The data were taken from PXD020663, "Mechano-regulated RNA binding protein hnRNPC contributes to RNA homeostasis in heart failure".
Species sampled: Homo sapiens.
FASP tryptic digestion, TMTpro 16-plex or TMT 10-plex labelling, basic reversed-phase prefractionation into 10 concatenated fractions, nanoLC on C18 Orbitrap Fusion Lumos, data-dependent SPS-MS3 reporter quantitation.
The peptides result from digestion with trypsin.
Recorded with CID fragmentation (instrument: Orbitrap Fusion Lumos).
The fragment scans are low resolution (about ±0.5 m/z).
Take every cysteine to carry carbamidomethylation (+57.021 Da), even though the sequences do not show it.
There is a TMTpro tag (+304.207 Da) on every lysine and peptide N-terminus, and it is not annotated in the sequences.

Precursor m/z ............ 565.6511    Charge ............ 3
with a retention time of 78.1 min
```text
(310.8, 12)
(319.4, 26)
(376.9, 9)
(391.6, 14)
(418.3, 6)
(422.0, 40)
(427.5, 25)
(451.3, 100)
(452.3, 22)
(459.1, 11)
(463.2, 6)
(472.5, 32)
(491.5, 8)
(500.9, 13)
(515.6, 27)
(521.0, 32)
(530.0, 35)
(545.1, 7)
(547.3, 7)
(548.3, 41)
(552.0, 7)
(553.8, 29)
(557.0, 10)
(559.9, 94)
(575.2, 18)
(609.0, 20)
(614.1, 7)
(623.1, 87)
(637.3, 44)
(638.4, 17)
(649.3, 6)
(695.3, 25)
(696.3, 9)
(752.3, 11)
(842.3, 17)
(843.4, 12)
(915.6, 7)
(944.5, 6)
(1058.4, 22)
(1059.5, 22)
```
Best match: NLYFTDWK
Confidence: 99%
Modifications: only the fixed ones
Elemental formula: C69[13C]14H121N13[15N]4O20
Calculated mass: 1693.9325 Da
Error: -0.6 ppm
Matched intensity: 57%
Species: Homo sapiens
Peak assignments:
```text
(310.8, 12) n/a
(319.4, 26) y2 2+
(376.9, 9) n/a
(391.6, 14) n/a
(418.3, 6) y4-H2O 2+
(422.0, 40) b4 2+
(427.5, 25) y4 2+
(451.3, 100) y1
(452.3, 22) y1 iso1
(459.1, 11) n/a
(463.2, 6) b5-H2O 2+
(472.5, 32) b5 2+
(491.5, 8) n/a
(500.9, 13) y5 2+
(515.6, 27) n/a
(521.0, 32) n/a
(530.0, 35) b6 2+
(545.1, 7) n/a
(547.3, 7) n/a
(548.3, 41) n/a
(552.0, 7) n/a
(553.8, 29) n/a
(557.0, 10) n/a
(559.9, 94) n/a
(575.2, 18) n/a
(609.0, 20) n/a
(614.1, 7) n/a
(623.1, 87) b7 2+
(637.3, 44) y2
(638.4, 17) y2 iso1
(649.3, 6) n/a
(695.3, 25) b3
(696.3, 9) b3 iso1
(752.3, 11) y3
(842.3, 17) b4
(843.4, 12) n/a
(915.6, 7) n/a
(944.5, 6) n/a
(1058.4, 22) b6
(1059.5, 22) n/a
```